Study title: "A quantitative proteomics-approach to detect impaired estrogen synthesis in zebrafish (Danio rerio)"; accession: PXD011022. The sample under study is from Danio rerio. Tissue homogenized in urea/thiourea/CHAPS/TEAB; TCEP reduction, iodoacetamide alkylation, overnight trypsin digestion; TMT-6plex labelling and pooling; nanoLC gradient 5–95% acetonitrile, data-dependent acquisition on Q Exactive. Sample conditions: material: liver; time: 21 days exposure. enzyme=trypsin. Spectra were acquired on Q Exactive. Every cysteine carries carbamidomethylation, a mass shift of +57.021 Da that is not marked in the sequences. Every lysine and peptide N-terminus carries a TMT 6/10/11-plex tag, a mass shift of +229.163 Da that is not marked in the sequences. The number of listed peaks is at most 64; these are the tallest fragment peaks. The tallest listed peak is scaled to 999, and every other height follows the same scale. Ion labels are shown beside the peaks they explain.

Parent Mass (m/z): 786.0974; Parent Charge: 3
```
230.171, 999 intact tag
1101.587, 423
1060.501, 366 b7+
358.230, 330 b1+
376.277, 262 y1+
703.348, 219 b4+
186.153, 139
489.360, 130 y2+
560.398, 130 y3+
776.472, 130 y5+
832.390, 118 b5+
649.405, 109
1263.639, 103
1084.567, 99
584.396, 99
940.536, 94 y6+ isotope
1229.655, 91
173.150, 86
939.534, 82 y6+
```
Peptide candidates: {"QTEDELDKYSEALK": "firm"}
Molecular formula: C95[13C]12H173N20[15N]3O35
Calculated mass: 2355.2778 Da
Mass error: -3.2 ppm
Share of listed intensity explained: 71%
Backbone bonds with an ion: 9 of 13
Protein match: Tropomyosin alpha-1 chain (tpm4a, Q5U3J6)
Protein's organism: Danio rerio
Order not fixed by the main ion series: T2-D4, L6-D7, S10-E11